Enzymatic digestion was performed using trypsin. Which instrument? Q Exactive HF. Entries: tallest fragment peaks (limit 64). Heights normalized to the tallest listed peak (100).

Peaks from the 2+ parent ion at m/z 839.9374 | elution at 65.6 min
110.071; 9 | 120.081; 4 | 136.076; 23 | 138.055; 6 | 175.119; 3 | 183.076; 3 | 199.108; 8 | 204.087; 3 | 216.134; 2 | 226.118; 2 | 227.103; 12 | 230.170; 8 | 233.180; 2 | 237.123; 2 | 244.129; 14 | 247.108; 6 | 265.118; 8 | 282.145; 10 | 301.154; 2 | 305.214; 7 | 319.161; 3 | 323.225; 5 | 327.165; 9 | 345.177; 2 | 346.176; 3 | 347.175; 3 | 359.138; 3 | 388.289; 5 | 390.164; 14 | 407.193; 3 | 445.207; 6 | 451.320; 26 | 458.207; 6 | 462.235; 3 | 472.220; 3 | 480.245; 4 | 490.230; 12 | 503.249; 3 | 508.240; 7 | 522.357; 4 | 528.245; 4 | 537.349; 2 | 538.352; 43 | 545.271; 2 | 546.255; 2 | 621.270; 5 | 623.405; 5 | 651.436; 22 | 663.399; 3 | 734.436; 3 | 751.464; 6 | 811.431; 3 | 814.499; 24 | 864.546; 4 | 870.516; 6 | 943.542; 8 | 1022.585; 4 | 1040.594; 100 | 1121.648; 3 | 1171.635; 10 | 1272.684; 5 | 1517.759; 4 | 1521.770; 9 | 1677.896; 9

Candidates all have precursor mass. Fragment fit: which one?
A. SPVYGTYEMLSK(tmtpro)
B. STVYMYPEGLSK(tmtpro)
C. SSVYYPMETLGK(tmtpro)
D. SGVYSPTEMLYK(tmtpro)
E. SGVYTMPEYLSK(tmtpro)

Answer: E, SGVYTMPEYLSK(tmtpro). Match counts for b and y ions: 3 for A, 3 for B, 1 for C, 4 for D and 11 for E.

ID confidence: firm, 99%
Matched peaks: 1040.594 -> y6, 538.352 -> y2, 451.320 -> y1, 814.499 -> y4, 136.076 -> Imm-Y, 651.436 -> y3, 244.129 -> b3, 390.164 -> internal PEY, 227.103 -> internal PE, 490.230 -> b5-H2O, 1171.635 -> y7, 943.542 -> y5, 265.118 -> internal YT, 199.108 -> internal PE-CO, 305.214 -> whole tag, 508.240 -> b5, 247.108 -> internal YT-H2O, 621.270 -> b6-H2O, 1272.684 -> y8, 1022.585 -> y6-H2O, 480.245 -> a5, 407.193 -> b4, 503.249 -> internal PEYL, 237.123 -> internal YT-CO, 216.134 -> a3, 226.118 -> b3-H2O